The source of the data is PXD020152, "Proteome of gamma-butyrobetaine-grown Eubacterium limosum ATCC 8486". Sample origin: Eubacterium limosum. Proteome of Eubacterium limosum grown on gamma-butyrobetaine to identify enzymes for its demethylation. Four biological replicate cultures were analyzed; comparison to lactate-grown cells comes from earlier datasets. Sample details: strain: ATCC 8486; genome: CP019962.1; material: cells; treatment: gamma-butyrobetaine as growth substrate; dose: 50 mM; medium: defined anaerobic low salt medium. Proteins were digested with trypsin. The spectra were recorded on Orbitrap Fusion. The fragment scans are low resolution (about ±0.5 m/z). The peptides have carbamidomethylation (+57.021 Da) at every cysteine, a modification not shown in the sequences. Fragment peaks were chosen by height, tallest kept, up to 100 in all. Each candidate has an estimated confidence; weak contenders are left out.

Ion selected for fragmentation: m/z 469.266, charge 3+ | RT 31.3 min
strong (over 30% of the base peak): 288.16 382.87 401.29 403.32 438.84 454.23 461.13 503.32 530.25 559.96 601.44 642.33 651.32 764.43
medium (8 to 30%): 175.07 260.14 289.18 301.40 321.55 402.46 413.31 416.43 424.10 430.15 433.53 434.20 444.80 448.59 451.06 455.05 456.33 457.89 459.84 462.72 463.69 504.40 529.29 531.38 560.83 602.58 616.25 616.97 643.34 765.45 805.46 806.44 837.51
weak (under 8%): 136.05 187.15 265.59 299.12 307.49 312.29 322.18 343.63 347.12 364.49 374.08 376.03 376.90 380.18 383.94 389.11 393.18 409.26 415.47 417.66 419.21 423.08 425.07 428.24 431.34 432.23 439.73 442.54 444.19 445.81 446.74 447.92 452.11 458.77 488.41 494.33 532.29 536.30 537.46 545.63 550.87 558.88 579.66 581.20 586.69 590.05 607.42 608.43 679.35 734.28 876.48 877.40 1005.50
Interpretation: RDVSALYAELIR
P(correct): 0.99
Molecular formula: C62H104N18O19
Bond coverage: 7 of 11
Species: Eubacterium limosum
Measured neutral mass: 1404.776 Da
Order not shown by the fragments: R1-A5
Fragment assignments: 438.84 b8²⁺, 559.96 b10²⁺, 288.16 y2, 403.32 b7²⁺, 382.87 y6²⁺, 530.25 y4, 503.32 b9²⁺, 642.33 b6, 601.44 y5, 764.43 y6, 401.29 y3, 301.40 y5²⁺, 529.29 b5, 616.25 b11²⁺ or y11-H2O²⁺, 805.46 b7, 643.34 b6+i, 531.38 y4+i, 765.45 y6+i, 402.46 y3+i, 321.55 b6²⁺, 806.44 b7+i, 175.07 y1, 136.05 immonium Y, 1005.50 b9, 876.48 b8